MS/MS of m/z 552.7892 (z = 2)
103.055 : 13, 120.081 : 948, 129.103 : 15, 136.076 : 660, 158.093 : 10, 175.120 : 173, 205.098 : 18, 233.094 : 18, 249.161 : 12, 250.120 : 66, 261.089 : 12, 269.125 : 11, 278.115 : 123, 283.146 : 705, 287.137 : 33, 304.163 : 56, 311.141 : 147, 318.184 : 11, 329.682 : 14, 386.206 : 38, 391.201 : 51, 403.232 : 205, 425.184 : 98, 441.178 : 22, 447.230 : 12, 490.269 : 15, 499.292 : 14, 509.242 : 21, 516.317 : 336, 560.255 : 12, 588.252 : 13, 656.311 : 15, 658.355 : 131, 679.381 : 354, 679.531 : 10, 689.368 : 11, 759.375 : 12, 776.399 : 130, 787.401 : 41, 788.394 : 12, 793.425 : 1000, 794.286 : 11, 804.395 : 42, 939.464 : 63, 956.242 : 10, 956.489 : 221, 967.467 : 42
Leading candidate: FYNYIVER selected as M+1
Match confidence: strong
Alternatives: FGIEPTGLDR, very weak
Another sequence also explains some of the peaks.
Modifications: none | Elemental formula: C53H74N12O14 | Intensity explained: 92% | Bond coverage: 7 of 7
Fragment ions (top candidate): 120.081 [imm. F] | 136.076 [imm. Y] | 158.093 [y1-NH3] | 175.120 [y1] | 250.120 [internal YN-CO] | 278.115 [internal YN] | 283.146 [a2] | 287.137 [y2-NH3] | 304.163 [y2] | 311.141 [b2] | 386.206 [y3-NH3] | 391.201 [internal NYI] | 403.232 [y3] | 425.184 [b3] | 441.178 [internal YNY] | 490.269 [internal NYIV] | 499.292 [y4-NH3] | 516.317 [y4] | 560.255 [a4] | 588.252 [b4] | 679.381 [y5] | 776.399 [y6-NH3] | 793.425 [y6] | 939.464 [y7-NH3] | 956.489 [y7]

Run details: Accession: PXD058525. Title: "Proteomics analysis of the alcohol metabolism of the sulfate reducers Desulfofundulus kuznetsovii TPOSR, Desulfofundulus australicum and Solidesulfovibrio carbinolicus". For digestion, trypsin was used. Measured on Orbitrap Exploris 480 (HCD).